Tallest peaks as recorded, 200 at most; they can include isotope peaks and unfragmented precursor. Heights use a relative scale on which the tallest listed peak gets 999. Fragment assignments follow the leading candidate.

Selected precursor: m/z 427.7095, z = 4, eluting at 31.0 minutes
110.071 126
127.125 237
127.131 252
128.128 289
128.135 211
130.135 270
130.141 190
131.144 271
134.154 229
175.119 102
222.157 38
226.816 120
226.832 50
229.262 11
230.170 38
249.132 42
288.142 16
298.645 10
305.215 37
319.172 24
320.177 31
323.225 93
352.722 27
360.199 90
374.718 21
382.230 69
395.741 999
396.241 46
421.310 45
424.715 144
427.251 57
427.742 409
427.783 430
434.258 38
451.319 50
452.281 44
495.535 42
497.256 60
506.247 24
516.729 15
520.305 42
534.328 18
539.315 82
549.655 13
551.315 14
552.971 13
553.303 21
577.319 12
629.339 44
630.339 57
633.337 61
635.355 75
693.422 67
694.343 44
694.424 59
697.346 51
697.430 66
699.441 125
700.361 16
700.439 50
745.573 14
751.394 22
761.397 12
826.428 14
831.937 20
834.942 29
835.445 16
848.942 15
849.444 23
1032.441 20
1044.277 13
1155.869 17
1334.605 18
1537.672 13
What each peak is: 110.071 [Imm-H], 127.125 [reporter], 127.131 [reporter], 128.128 [reporter], 128.135 [reporter], 130.135 [reporter], 130.141 [reporter], 131.144 [reporter], 134.154 [reporter], 175.119 [y1], 249.132 [y4^2], 305.215 [cleaved tag], 360.199 [y3], 424.715 [b5^2], 452.281 [b1], 497.256 [y4], 506.247 [b6^2], 516.729 [y9^2], 539.315 [b2], 1032.441 [y9]
First choice: (tmtpro)-FSHGDYAEHGQR, almost certain
Mods: a TMTpro tag on the N-terminus; Matched intensity: 42%

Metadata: Protease for the digest: trypsin. What were the spectra measured on? Orbitrap Fusion Lumos.